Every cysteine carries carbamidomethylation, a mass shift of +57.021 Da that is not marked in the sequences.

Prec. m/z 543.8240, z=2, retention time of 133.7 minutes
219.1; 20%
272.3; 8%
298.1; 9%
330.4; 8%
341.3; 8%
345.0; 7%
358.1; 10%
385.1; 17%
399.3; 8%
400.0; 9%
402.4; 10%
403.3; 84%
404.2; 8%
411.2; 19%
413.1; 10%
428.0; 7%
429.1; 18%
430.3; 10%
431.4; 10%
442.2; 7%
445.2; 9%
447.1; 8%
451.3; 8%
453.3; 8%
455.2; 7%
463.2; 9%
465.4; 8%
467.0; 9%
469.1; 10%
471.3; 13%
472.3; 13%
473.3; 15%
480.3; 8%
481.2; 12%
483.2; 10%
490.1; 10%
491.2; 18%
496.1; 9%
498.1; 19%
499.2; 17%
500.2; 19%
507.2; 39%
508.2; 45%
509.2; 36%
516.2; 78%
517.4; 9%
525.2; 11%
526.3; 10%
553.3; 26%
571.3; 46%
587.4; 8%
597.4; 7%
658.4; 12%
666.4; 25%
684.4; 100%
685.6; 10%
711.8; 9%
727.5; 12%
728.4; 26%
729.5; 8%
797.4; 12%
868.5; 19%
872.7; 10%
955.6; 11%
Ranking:
- DVTIAAILASL 0.99
Mass error: +0.2 ppm
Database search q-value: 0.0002
Protein match: Probable acid phosphatase SPBC4.06 (SPBC4.06, Q9USS6)
Protein positions: 330-340
Taxon: Schizosaccharomyces pombe
Measured neutral mass: 1085.633 Da
Order not shown by the fragments: D1-I4
Assigned peaks:
* 219.1 = y2
* 403.3 = y4
* 516.2 = y5
* 587.4 = y6
* 658.4 = y7
* 429.1 = b4
* 500.2 = b5
* 571.3 = b6
* 684.4 = b7
* 797.4 = b8
* 868.5 = b9
* 955.6 = b10
* 272.3 = y3-H2O
* 298.1 = b3-H2O
* 411.2 = b4-H2O
* 553.3 = b6-H2O
* 666.4 = b7-H2O
* 404.2 = y4+i
* 517.4 = y5+i

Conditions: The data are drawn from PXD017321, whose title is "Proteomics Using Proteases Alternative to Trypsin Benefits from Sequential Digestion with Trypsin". Organism(s): Schizosaccharomyces pombe OY26. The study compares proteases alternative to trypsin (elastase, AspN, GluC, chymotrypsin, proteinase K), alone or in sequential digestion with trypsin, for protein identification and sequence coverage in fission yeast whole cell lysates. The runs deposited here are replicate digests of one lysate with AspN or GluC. The sample: strain: oy26; material: whole cell lysate; extract: in-gel digest with AspN. The proteins underwent Asp-N digestion. Which instrument and fragmentation? LTQ Orbitrap Elite and CID. The fragment scans are low resolution (about ±0.5 m/z).